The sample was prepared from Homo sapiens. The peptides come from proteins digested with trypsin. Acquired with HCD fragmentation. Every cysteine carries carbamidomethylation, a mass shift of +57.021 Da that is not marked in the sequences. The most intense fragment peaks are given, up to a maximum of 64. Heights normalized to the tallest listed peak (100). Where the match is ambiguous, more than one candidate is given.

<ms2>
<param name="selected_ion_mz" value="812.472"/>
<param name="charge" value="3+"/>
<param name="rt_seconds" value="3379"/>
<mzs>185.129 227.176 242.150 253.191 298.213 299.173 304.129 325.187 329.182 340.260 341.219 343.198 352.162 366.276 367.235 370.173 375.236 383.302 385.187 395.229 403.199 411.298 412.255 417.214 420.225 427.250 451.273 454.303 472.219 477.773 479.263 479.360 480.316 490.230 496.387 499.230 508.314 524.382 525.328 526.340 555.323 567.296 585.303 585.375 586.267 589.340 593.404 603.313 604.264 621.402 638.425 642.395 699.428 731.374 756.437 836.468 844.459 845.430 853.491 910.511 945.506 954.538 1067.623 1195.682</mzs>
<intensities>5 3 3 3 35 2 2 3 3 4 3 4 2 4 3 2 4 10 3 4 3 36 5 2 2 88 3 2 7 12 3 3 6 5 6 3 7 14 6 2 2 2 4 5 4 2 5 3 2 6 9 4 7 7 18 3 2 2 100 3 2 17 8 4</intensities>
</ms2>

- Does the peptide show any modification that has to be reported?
  No.

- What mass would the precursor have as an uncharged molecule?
  Evaluating 3 × (m/z − 1.00728) gives 2434.394 Da.

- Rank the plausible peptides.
  ALLLLNPASFSIQLTPGGGPLSLR
ID confidence: 99%

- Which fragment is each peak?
  185.129,b2
227.176,internal-LL
242.150,internal-IQ
298.213,b3
325.187,internal-LNP
329.182,internal-SIQ
340.260,internal-LLL
341.219,internal-LLN
343.198,internal-QLT
370.173,internal-NPAS
375.236,y3
383.302,a4
403.199,internal-PASF
411.298,b4
427.250,y9^2
454.303,internal-LLLN
477.773,y10^2
479.263,internal-PGGGPL
490.230,internal-PASFS
496.387,a5
524.382,b5
585.375,y5
589.340,y12-18^2
603.313,internal-PASFSI
621.402,b6-17
638.425,b6
642.395,y6
756.437,y8
836.468,y9-17
853.491,y9
954.538,y10
1067.623,y11
1195.682,y12

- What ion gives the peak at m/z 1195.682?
  Assignment for m/z 1195.682: y12, i.e. the last 12 residues (QLTPGGGPLSLR), charge 1+.